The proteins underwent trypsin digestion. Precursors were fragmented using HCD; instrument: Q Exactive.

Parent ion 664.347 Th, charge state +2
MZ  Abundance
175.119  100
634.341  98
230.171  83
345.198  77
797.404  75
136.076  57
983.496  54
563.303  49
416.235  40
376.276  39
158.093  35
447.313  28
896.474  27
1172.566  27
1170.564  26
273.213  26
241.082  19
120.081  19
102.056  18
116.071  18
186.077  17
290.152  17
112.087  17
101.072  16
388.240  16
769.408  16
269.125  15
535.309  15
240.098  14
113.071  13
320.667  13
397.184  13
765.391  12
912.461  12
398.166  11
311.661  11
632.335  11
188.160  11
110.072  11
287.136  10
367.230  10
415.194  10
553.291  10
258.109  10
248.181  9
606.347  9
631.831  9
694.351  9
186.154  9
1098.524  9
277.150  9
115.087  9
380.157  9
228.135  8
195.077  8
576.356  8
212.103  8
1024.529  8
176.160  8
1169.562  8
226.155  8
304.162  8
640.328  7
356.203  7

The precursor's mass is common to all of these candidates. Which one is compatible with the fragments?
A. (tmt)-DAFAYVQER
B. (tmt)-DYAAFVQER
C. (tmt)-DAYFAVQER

A, (tmt)-DAFAYVQER. How many b and y ions does each candidate match? 13 for A, 7 for B and 9 for C.

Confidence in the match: 99%
Matched peaks:
m/z 175.119: y1
m/z 634.341: b4
m/z 230.171: cleaved tag
m/z 345.198: b1
m/z 797.404: b5
m/z 136.076: Imm-Y
m/z 983.496: y8
m/z 563.303: b3
m/z 416.235: b2
m/z 158.093: y1-NH3
m/z 896.474: b6
m/z 120.081: Imm-F
m/z 102.056: Imm-E
m/z 290.152: int AFA
m/z 112.087: Imm-R-NH3
m/z 101.072: Imm-Q
m/z 388.240: a2
m/z 769.408: a5
m/z 535.309: a3
m/z 240.098: int QE-H2O
m/z 765.391: y6
m/z 912.461: y7
m/z 287.136: y2-NH3
m/z 415.194: y3-NH3
m/z 258.109: int QE
m/z 606.347: a4
m/z 694.351: y5
m/z 228.135: int VQ
m/z 1024.529: b7
m/z 304.162: y2